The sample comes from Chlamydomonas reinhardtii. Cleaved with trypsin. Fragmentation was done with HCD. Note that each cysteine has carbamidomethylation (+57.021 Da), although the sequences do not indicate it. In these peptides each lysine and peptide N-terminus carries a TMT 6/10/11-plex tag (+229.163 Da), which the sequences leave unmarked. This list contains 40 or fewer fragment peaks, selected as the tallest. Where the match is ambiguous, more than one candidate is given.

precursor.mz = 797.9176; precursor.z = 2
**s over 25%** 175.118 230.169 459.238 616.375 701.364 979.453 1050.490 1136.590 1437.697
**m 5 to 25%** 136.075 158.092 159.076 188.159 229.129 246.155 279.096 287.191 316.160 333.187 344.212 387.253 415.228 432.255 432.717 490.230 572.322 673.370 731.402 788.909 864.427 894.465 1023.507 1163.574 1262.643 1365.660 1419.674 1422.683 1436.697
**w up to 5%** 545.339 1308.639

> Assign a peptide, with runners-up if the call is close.
GGDIEYDALVSAR (prob. 99%)

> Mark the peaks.
- 175.118: y1
- 246.155: y2
- 333.187: y3
- 432.255: y4
- 545.339: y5
- 616.375: y6
- 731.402: y7
- 894.465: y8
- 1023.507: y9
- 1136.590: y10
- 1308.639: y12
- 287.191: b1
- 344.212: b2
- 459.238: b3
- 572.322: b4
- 701.364: b5
- 864.427: b6
- 979.453: b7
- 1050.490: b8
- 1163.574: b9
- 1262.643: b10
- 158.092: y1-NH3
- 229.129: y2-NH3
- 316.160: y3-NH3
- 415.228: y4-NH3
- 673.370: a5
- 788.909: precursor-H2O++
- 159.076: int SA
- 279.096: int YD
- 136.075: imm Y
- 230.169: intact tag

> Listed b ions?
b1, b2, b3, b4, b5, b6, b7, b8, b9 and b10.

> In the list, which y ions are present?
y1, y2, y3, y4, y5, y6, y7, y8, y9, y10 and y12.

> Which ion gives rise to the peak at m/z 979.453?
m/z 979.453 is b7: the first 7 residues (GGDIEYD), charge 1+.

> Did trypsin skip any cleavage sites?
There are none.